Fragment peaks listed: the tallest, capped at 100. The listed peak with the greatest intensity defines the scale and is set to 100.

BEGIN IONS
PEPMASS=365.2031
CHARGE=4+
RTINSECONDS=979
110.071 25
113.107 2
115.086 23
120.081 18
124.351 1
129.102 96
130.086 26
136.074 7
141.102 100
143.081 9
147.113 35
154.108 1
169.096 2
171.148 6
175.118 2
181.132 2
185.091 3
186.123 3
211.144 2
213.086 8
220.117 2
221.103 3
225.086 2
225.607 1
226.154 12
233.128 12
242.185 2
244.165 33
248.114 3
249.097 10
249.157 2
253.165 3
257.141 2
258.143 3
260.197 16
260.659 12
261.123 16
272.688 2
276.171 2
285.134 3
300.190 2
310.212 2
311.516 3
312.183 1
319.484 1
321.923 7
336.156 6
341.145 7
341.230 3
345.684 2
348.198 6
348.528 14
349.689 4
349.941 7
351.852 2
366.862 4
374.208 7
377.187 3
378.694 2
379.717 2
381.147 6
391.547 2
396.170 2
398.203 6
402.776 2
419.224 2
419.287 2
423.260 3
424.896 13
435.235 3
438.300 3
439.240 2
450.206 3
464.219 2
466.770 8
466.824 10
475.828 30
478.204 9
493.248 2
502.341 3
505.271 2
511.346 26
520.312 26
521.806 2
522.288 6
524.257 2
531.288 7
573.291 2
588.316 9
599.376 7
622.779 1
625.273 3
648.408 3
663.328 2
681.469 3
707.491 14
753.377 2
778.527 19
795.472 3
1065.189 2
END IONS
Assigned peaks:
ion	m/z
y(1)	147.113
y(2)	260.197
y(3)	423.260
y(4)	520.312
y(4)(2+)	260.659
y(5)	648.408
y(6)	795.472
y(7)(2+)	466.770
y(7)(3+)	311.516
y(9)(2+)	588.316
y(10)(3+)	424.896
b(1)	186.123
b(3)	398.203
y(1)-H2O	129.102
y(1)-NH3	130.086
y(2)-H2O	242.185
y(8)-NH3(2+)	522.288
PDQ internal	341.145
PYL internal	374.208
PDQH internal	478.204
PDQHF internal	625.273
imm(H)	110.071
imm(F)	120.081
imm(Y)	136.074
Plausible peptides: {"[Carbamidomethyl]-KPDQHFKPYLK": 0.80, "K[Carbamidomethyl]PDQHFKPYLK": 0.10}
The peaks do not settle the modification site.
Organism: Homo sapiens

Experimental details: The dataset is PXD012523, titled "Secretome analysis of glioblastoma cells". The sample under study is from Homo sapiens. Recorded for this sample: strain: LN308 glioblastoma cell line; material: conditioned medium (secretome); medium: serum-free DMEM; extract: ethanol-precipitated proteins, tryptic digest. Protein digestion was performed with trypsin. The mass spectrometer used was Q Exactive, with HCD as the fragmentation method.